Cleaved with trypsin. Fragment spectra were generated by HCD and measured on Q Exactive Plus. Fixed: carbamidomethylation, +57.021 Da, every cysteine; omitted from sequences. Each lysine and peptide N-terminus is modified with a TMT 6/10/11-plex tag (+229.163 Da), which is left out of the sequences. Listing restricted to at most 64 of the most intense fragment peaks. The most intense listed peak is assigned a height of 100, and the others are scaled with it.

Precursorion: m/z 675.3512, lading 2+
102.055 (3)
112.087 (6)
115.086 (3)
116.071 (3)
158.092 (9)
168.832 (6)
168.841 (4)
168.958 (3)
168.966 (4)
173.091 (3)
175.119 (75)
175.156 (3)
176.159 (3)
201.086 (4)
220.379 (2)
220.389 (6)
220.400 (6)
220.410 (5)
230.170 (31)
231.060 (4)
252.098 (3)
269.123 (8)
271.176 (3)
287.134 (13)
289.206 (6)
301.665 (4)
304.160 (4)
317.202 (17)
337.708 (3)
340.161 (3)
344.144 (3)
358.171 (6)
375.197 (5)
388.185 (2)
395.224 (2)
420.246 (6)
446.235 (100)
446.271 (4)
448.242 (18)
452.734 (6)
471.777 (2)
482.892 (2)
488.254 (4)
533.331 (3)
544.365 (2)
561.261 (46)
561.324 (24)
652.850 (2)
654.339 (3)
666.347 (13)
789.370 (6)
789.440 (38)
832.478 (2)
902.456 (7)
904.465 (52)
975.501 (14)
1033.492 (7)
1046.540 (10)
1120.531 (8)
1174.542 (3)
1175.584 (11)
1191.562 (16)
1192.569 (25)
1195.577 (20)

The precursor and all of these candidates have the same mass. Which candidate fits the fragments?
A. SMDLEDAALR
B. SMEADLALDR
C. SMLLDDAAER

It's C: SMLLDDAAER. Count the b and y ions that match: 6 for A, 6 for B and 16 for C.

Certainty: 99%
Marked peaks: 102.06 is E immonium, 112.09 is R-NH3 immonium, 158.09 is y1-NH3, 173.09 is AE-CO internal, 175.12 is y1, 201.09 is AE internal, 230.17 is intact tag, 231.06 is DD internal, 287.13 is y2-NH3, 289.21 is a1, 304.16 is y2, 317.20 is b1, 344.14 is LDD internal, 358.17 is y3-NH3, 375.20 is y3, 420.25 is a2, 446.24 is y4, 448.24 is b2, 533.33 is a3, 561.26 is y5, 561.32 is b3, 666.35 is parent-H2O 2+, 789.37 is y7, 789.44 is b5, 902.46 is y8, 904.47 is b6, 975.50 is b7, 1033.49 is y9, 1046.54 is b8, 1175.58 is b9